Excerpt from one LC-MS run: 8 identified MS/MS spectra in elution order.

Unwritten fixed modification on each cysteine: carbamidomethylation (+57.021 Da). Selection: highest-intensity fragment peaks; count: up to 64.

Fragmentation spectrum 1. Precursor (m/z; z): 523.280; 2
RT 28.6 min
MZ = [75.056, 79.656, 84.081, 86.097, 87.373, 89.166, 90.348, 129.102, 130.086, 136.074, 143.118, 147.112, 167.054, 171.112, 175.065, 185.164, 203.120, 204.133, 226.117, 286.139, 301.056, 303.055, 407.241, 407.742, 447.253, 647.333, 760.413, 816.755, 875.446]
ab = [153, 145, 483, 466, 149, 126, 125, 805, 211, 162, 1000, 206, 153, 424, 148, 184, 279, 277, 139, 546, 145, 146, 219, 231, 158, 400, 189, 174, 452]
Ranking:
1. GIDLAEKDGK (99%)
Peak annotations: y1 +K (147.112), y2 +G (204.133), y4 +KD (447.253), y6 +AE (647.333), y7 +L (760.413), y8 +D (875.446), b2 +GI (171.112), b3 +D (286.139), y1-H2O (129.102), y1-NH3 (130.086), a2 (143.118), imm K-NH3 (84.081), imm L/I (86.097)

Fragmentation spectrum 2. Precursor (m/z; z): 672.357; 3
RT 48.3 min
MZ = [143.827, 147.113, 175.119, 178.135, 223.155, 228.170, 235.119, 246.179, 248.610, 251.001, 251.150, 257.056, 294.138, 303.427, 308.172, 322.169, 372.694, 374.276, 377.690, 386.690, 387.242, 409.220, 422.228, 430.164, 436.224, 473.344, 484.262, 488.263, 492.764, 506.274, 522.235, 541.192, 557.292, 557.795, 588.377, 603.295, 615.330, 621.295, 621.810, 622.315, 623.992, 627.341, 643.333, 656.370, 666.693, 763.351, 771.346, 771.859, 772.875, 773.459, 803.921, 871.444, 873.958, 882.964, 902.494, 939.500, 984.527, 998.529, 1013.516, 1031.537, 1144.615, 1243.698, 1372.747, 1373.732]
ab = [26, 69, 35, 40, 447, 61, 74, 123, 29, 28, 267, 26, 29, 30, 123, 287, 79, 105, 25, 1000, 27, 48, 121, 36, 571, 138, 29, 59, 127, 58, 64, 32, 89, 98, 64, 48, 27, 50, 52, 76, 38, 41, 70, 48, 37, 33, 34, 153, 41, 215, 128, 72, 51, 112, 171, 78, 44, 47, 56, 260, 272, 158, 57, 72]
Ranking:
1. HIGTPHEVLEEGQDVKVK (99%)
Peak annotations: y1 +K (147.113), y2 +V (246.179), y3 +K (374.276), y4 +V (473.344), y5 +D (588.377), y7 +GQ (773.459), y8 +E (902.494), y9 +E (1031.537), y10 +L (1144.615), y11 +V (1243.698), y12 +E (1372.747), y14²⁺ +PH (803.921), y16²⁺ +GT (882.964), y17²⁺ +I (939.500), b2 +HI (251.150), b3 +G (308.172), b4 +T (409.220), b5 +P (506.274), b6 +H (643.333), b6²⁺ (322.169), b7²⁺ +E (386.690), b8 +V (871.444), b8²⁺ (436.224), b9 +L (984.527), b9²⁺ (492.764), b10²⁺ +E (557.292), b11²⁺ +E (621.810), b14²⁺ +GQD (771.859), y2-H2O (228.170), y9-H2O (1013.516), y16-H2O²⁺ (873.958), b5-H2O (488.263), b7-H2O²⁺ (377.690), b14-NH3²⁺ (763.351), a2 (223.155), parent-NH3³⁺ (666.693), internal PH (235.119), b10²⁺ M+1 (557.795), b11²⁺ M+1 (622.315)

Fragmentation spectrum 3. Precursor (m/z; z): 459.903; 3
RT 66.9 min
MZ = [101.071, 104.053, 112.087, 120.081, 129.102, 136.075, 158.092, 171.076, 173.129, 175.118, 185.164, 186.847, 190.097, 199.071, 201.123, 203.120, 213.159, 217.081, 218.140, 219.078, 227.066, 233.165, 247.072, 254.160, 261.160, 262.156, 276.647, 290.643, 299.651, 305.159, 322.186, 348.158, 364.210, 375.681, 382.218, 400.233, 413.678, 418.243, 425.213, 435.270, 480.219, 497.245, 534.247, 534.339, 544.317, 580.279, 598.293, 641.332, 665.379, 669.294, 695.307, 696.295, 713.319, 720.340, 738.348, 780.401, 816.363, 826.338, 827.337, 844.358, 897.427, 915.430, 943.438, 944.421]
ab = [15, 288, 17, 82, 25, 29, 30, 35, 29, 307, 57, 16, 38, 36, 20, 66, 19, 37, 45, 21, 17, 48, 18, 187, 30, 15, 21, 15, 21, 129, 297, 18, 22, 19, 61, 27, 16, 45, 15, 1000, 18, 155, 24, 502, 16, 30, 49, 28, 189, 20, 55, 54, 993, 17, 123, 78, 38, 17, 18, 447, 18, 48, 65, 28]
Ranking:
1. RPQDTDMVIFR (99%)
Peak annotations: y1 +R (175.118), y2 +F (322.186), y3 +I (435.270), y3²⁺ (218.140), y4 +V (534.339), y5 +M (665.379), y6 +D (780.401), b2 +RP (254.160), b3 +Q (382.218), b4 +D (497.245), b5 +T (598.293), b5²⁺ (299.651), b6 +D (713.319), b7 +M (844.358), y1-NH3 (158.092), y2-NH3 (305.159), y3-NH3 (418.243), b3-H2O (364.210), b4-NH3 (480.219), b5-H2O (580.279), b5-H2O²⁺ (290.643), b6-H2O (695.307), b6-NH3 (696.295), b6-H2O²⁺ (348.158), b7-NH3 (827.337), b7-H2O²⁺ (413.678), a7 (816.363), internal VI-CO (185.164), internal DT-H2O (199.071), internal VI (213.159), internal DT (217.081), internal DM-CO (219.078), internal IF-CO (233.165), internal DM (247.072), internal IF (261.160), imm Q (101.071), imm M (104.053), imm R-NH3 (112.087), imm F (120.081)

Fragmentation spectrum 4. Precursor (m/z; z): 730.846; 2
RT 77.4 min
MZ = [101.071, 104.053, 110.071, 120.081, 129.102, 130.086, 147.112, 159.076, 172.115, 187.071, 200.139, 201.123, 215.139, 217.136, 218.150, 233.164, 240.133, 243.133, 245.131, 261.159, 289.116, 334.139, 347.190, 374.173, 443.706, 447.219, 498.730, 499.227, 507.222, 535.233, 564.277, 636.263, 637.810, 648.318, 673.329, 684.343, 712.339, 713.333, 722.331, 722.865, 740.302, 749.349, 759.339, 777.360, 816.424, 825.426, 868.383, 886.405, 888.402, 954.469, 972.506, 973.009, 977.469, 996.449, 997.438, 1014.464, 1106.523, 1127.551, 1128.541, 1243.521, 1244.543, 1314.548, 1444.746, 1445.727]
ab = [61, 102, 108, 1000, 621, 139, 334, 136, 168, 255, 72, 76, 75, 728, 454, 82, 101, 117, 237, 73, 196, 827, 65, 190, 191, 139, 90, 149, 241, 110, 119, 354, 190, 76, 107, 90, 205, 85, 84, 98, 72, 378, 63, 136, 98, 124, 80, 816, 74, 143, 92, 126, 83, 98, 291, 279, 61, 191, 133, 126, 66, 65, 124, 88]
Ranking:
1. DAFLQHIECEAK (99%)
Peak annotations: y1 +K (147.112), y2 +A (218.150), y3 +E (347.190), y4 +C (507.222), y5 +E (636.263), y6 +I (749.349), y7 +H (886.405), y7²⁺ (443.706), y8 +Q (1014.464), y9 +L (1127.551), y9²⁺ (564.277), y10²⁺ +F (637.810), y11²⁺ +A (673.329), b2 +DA (187.071), b3 +F (334.139), b4 +L (447.219), b6 +QH (712.339), b7 +I (825.426), b8 +E (954.469), y1-H2O (129.102), y1-NH3 (130.086), y2-H2O (200.139), y2-NH3 (201.123), y8-H2O (996.449), y8-NH3 (997.438), y8-H2O²⁺ (498.730), y8-NH3²⁺ (499.227), a2 (159.076), a6 (684.343), parent-NH3²⁺ (722.331), internal IE-CO (215.139), internal FL-CO (233.164), internal IE (243.133), internal FL (261.159), imm Q (101.071), imm H (110.071), imm F (120.081)
Apparently also in the isolation window: MIEIEKPKIETVEISDDAK (3+), giving b2 (245.131), b3 (374.173), y5 (535.233), y6 (648.318), y7 (777.360), y9 (977.469), y10 (1106.523), y13 (1444.746)

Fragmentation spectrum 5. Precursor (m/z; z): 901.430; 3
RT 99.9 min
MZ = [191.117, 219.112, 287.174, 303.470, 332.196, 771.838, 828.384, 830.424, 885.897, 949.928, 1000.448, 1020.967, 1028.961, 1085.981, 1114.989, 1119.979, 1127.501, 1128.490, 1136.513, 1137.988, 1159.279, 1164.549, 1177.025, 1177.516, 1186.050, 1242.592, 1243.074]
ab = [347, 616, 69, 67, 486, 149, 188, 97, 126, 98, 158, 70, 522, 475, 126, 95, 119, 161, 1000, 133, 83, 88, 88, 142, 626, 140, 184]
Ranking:
1. AFIVTNGTQDLTEEDVTRFCTER (90%)
Peak annotations: y12²⁺ (771.838), y13²⁺ +L (828.384), y14²⁺ +D (885.897), y15²⁺ +Q (949.928), y16²⁺ +T (1000.448), y17²⁺ +G (1028.961), y18²⁺ +N (1085.981), y19²⁺ +T (1136.513), y20²⁺ +V (1186.050), y21²⁺ +I (1242.592), b2 +AF (219.112), b3 +I (332.196), y19-H2O²⁺ (1127.501), y20-H2O²⁺ (1177.025), y20-NH3²⁺ (1177.516), a2 (191.117)

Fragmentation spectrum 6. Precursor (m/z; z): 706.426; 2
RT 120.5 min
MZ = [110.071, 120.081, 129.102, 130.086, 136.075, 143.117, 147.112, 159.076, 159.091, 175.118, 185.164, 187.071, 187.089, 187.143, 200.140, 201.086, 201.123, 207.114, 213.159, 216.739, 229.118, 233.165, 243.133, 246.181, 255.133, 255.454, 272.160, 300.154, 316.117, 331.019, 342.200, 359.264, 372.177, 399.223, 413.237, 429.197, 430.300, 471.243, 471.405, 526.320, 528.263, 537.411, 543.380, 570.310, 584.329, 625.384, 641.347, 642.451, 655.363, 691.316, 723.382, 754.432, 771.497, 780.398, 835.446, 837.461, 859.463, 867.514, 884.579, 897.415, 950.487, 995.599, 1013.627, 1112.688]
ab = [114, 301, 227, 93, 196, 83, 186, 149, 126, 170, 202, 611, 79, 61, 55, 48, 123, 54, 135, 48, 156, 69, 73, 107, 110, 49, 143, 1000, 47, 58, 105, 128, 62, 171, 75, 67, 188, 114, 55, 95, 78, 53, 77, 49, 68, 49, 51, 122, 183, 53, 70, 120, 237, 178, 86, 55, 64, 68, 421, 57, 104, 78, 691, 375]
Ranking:
1. DALVEIEVIALVK (99%)
Peak annotations: y1 +K (147.112), y2 +V (246.181), y3 +L (359.264), y4 +A (430.300), y5 +I (543.380), y6 +V (642.451), y7 +E (771.497), y8 +I (884.579), y9 +E (1013.627), y10 +V (1112.688), b2 +DA (187.071), b3 +L (300.154), b4 +V (399.223), b5 +E (528.263), b6 +I (641.347), y1-H2O (129.102), y1-NH3 (130.086), y9-H2O (995.599), a2 (159.076), a3 (272.160), internal LV-CO (185.164), internal VE-CO (201.123), internal LV (213.159), internal VE (229.118), internal EI (243.133), internal LVE (342.200), internal EIE (372.177), internal ALVE (413.237), internal VEIE (471.243)

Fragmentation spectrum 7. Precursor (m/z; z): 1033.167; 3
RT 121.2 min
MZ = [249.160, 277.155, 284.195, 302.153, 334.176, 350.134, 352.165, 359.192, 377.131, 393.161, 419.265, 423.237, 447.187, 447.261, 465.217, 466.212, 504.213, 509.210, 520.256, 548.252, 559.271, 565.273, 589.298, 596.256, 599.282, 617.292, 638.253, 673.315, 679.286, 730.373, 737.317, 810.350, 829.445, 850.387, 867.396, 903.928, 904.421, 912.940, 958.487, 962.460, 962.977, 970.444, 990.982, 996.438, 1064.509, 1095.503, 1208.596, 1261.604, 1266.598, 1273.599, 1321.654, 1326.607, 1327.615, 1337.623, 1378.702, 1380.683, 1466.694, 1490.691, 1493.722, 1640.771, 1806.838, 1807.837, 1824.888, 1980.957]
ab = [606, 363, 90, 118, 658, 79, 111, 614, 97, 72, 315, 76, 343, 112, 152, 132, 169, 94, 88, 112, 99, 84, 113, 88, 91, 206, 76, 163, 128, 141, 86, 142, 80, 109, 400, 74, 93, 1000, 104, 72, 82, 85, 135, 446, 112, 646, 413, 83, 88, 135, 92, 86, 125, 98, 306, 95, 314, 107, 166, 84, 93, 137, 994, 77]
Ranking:
1. YIGIMMNFFGVPSFDGLIVEGHNAEPDK (99%)
Peak annotations: y3 +PDK (359.192), y5 +AE (559.271), y6 +N (673.315), y8 +GH (867.396), y9 +E (996.438), y10 +V (1095.503), y10²⁺ (548.252), y11 +I (1208.596), y12 +L (1321.654), y13 +G (1378.702), y14 +D (1493.722), y15 +F (1640.771), y17 +PS (1824.888), y17²⁺ (912.940), y18²⁺ +V (962.460), y19 +G (1980.957), y19²⁺ (990.982), y20²⁺ +F (1064.509), b2 +YI (277.155), b3 +G (334.176), b4 +I (447.261), b8 (970.444), b11 +FGV (1273.599), y17-H2O (1806.838), y17-NH3 (1807.837), y17-H2O²⁺ (903.928), y17-NH3²⁺ (904.421), b23-NH3²⁺ (1261.604), a2 (249.160), a4 (419.265), internal IGI (284.195), internal GIM (302.153), internal SFD (350.134), internal FFG (352.165), internal MMN (377.131), internal MNF (393.161), internal PSFD (447.187), internal PSFDGL (617.292)

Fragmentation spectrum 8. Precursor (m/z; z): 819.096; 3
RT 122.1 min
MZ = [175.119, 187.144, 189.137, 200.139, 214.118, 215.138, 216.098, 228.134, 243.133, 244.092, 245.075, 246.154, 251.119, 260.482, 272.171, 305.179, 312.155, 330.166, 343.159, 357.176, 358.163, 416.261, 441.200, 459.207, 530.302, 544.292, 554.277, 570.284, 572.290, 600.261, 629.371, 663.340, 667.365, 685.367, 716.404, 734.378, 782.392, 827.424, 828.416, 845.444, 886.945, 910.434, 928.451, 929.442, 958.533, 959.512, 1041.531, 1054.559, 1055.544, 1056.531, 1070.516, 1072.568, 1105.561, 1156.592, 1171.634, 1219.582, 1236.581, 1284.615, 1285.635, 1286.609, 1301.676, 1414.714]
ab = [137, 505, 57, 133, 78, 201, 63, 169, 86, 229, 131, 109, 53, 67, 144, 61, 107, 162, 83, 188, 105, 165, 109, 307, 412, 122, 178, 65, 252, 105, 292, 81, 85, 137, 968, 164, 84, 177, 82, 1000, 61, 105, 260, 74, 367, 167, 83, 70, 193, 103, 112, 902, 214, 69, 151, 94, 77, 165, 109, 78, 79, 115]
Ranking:
1. TLDEIINELNEVNLESVNGLAR (99%)
Peak annotations: y1 +R (175.119), y2 +A (246.154), y4 +GL (416.261), y5 +N (530.302), y6 +V (629.371), y7 +S (716.404), y8 +E (845.444), y9 +L (958.533), y10 +N (1072.568), y11 +V (1171.634), y13 +NE (1414.714), b2 +TL (215.138), b3 +D (330.166), b4 +E (459.207), b5 +I (572.290), b6 +I (685.367), b8 +NE (928.451), b9 +L (1041.531), b11 +NE (1284.615), y8-H2O (827.424), y8-NH3 (828.416), y10-H2O (1054.559), y10-NH3 (1055.544), b3-H2O (312.155), b4-H2O (441.200), b5-H2O (554.277), b6-H2O (667.365), b7-NH3 (782.392), b8-H2O (910.434), a2 (187.144), a5 (544.292), internal IN-CO (200.139), internal VN (214.118), internal NE-CO (216.098), internal IN (228.134), internal EI (243.133), internal NE (244.092), internal DE (245.075), internal NEV (343.159), internal INE (357.176)

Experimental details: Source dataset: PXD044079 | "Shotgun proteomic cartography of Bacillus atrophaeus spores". Material from Bacillus atrophaeus ATCC 9372 was analysed. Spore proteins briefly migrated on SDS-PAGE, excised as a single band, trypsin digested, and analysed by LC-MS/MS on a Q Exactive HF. Proteolytic enzyme: trypsin. Acquired on Q Exactive HF.